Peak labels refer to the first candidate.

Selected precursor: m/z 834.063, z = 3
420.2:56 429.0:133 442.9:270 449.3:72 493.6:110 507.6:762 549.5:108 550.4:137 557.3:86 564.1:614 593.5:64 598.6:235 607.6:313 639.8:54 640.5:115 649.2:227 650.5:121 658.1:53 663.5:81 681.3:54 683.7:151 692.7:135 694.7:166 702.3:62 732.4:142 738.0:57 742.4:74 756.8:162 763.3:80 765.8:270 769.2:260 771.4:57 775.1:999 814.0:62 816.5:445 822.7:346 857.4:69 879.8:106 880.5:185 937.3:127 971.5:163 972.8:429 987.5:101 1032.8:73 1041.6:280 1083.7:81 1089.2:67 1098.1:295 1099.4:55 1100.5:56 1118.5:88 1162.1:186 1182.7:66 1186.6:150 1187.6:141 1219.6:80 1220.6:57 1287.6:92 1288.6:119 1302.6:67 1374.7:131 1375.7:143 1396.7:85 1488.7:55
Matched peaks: 420.2 (y3 +LQC(+57.02)), 557.3 (y4 +H), 742.4 (y6 +NA), 857.4 (y7 +D), 971.5 (y8 +N), 1099.4 (y9 +Q), 550.4 (y9(2+)), 1186.6 (y10 +S), 1287.6 (y11 +T), 1374.7 (y12 +S), 593.5 (b3 +(+229.16)-YIS), 650.5 (b4 +G), 442.9 (b6(2+) +PH), 507.6 (b7(2+) +E), 564.1 (b8(2+) +L), 607.6 (b9(2+) +S), 658.1 (b10(2+) +T), 765.8 (b12(2+) +SQ), 822.7 (b13(2+) +N), 879.8 (b14(2+) +D), 937.3 (b15(2+) +N), 972.8 (b16(2+) +A), 732.4 (b18(3+) +HL), 775.1 (b19(3+) +Q), 692.7 (b11-18(2+)), 1187.6 (y10+i)
Leading candidate: (+229.16)-YISGPHELSTSQNDNAHLQC(+57.02) - firm
Source protein: Centromere protein F (CENPF, P49454); Taxon: Homo sapiens; Neutral mass: 2499.167 Da; Order taken from the database: Y1-S3, P5-H6

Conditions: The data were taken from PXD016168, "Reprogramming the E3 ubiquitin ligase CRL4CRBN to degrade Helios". The sample material stems from Homo sapiens. Conditions of this sample: run type: fraction series; strain: Jurkat; material: cells; health: T-cell acute lymphoblastic leukemia cell line; time: 4 hours; tmt channels: vehicle (DMSO) x3, ALV1 1 µM, ALV2 1 µM; fraction: 19. Cleavage enzyme: trypsin. Instrument: Orbitrap Fusion Lumos, CID. Fragment tolerance: 0.5 m/z.